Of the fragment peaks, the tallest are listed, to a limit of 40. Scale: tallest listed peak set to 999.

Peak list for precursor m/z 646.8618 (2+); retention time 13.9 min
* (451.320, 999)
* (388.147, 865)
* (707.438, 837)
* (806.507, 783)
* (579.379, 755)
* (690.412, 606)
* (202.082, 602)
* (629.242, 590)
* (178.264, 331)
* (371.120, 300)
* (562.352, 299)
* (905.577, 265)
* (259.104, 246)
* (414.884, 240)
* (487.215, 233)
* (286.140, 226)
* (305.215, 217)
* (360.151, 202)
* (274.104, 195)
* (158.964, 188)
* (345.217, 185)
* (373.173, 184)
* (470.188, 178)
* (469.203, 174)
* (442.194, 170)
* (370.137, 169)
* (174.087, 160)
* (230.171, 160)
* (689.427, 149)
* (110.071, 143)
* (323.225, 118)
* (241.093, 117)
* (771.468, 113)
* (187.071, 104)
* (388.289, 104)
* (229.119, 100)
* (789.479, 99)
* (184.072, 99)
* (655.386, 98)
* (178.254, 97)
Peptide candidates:
- NSGEVVQQK[+304.2071] (prob. 99%)
Modifications: a TMTpro tag on K9 | Elemental formula: C48[13C]7H94N14[15N]2O19 | Explained intensity: 78% | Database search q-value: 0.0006 | Protein: Supervillin (Svil, Q8K4L3) | Protein's organism: Mus musculus | Precursor neutral mass: 1291.709 Da | Stretches of unproven order: N1-S2
Fragment assignments: 174.09 [a2] | 184.07 [b2-H2O] | 187.07 [int(GE)] | 202.08 [b2] | 229.12 [int(EV)] | 241.09 [b3-H2O] | 259.10 [b3] | 274.10 [int(SGE)] | 286.14 [int(GEV)] | 305.22 [intact tag] | 360.15 [a4] | 370.14 [b4-H2O] | 371.12 [b4-NH3] | 373.17 [int(SGEV)] | 388.15 [b4] | 451.32 [y1] | 469.20 [b5-H2O] | 470.19 [b5-NH3] | 487.22 [b5] | 562.35 [y2-NH3] | 579.38 [y2] | 689.43 [y3-H2O] | 690.41 [y3-NH3] | 707.44 [y3] | 789.48 [y4-NH3] | 806.51 [y4] | 905.58 [y5]

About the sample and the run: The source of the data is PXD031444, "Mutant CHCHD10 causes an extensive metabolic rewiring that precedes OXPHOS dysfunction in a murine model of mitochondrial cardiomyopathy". organism=Mus musculus. Recorded for this sample: material: heart. Enzymatic digestion was performed using trypsin. Peptides were fragmented with HCD and the spectra were recorded on Orbitrap Fusion Lumos.